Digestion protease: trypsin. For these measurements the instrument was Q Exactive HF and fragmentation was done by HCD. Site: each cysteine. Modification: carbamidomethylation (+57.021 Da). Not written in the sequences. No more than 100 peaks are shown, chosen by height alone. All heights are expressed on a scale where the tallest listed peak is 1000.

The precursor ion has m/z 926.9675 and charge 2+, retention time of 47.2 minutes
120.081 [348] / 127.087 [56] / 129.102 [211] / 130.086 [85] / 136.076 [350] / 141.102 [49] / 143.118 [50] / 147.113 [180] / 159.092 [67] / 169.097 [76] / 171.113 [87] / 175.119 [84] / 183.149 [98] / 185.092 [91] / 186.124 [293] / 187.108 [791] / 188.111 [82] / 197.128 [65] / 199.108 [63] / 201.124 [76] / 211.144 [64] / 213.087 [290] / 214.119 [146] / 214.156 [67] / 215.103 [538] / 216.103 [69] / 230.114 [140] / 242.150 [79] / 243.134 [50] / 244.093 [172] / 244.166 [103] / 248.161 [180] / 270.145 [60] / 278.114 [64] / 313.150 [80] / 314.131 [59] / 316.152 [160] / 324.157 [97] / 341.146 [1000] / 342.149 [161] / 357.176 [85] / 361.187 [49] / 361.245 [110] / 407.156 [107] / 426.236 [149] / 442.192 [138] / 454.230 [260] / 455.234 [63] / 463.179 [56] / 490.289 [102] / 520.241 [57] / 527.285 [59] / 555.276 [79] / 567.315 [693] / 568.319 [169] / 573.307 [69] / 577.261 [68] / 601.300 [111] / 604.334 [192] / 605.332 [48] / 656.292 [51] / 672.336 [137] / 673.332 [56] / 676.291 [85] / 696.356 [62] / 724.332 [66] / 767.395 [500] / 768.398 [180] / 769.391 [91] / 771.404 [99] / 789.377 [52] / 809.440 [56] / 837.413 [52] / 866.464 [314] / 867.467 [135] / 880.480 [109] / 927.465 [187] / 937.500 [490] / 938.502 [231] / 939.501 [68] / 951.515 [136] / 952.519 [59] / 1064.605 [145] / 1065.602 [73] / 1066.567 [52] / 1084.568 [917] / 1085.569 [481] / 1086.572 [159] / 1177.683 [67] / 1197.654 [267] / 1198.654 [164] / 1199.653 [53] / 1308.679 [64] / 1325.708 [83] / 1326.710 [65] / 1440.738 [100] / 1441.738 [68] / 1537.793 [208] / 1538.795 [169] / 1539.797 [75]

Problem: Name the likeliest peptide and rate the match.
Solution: DVTPDQIFAVYNELTK
Confidence in the match: very high, 99%

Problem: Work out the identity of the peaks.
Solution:
* 120.08 = F immonium
* 129.10 = y1-H2O
* 130.09 = y1-NH3
* 136.08 = Y immonium
* 143.12 = AV-CO internal
* 147.11 = y1
* 171.11 = AV internal
* 185.09 = PD-CO internal
* 187.11 = a2
* 188.11 = a2 iso1
* 199.11 = TP internal
* 201.12 = VT internal
* 213.09 = PD internal
* 214.16 = QI-CO internal
* 215.10 = b2
* 216.10 = b2 iso1
* 242.15 = QI internal
* 243.13 = EL internal
* 244.09 = DQ internal
* 248.16 = y2
* 278.11 = YN internal
* 316.15 = b3
* 341.15 = PDQ internal
* 342.15 = PDQ internal iso1
* 357.18 = DQI internal
* 361.25 = y3
* 407.16 = YNE internal
* 442.19 = TPDQ internal
* 454.23 = PDQI internal
* 455.23 = PDQI internal iso1
* 490.29 = y4
* 520.24 = YNEL internal
* 601.30 = PDQIF internal
* 604.33 = y5
* 605.33 = y5 iso1
* 656.29 = b6
* 672.34 = PDQIFA internal
* 767.40 = y6
* 768.40 = y6 iso1
* 866.46 = y7
* 867.47 = y7 iso1
* 937.50 = y8
* 938.50 = y8 iso1
* 939.50 = y8 iso2
* 1066.57 = y9-H2O
* 1084.57 = y9
* 1085.57 = y9 iso1
* 1086.57 = y9 iso2
* 1197.65 = y10
* 1198.65 = y10 iso1
* 1199.65 = y10 iso2
* 1308.68 = y11-NH3
* 1325.71 = y11
* 1326.71 = y11 iso1
* 1440.74 = y12
* 1441.74 = y12 iso1
* 1537.79 = y13
* 1538.80 = y13 iso1
* 1539.80 = y13 iso2

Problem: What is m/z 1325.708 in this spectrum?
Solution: m/z: 1325.708 | Ion: y11 | Description: the last 11 residues (QIFAVYNELTK), charge 1+

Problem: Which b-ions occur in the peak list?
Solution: b2, b3 and b6.

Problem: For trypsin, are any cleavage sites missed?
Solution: No.

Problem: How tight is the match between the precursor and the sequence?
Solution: The deviation from the calculated m/z of 926.9700 is -2.7 ppm.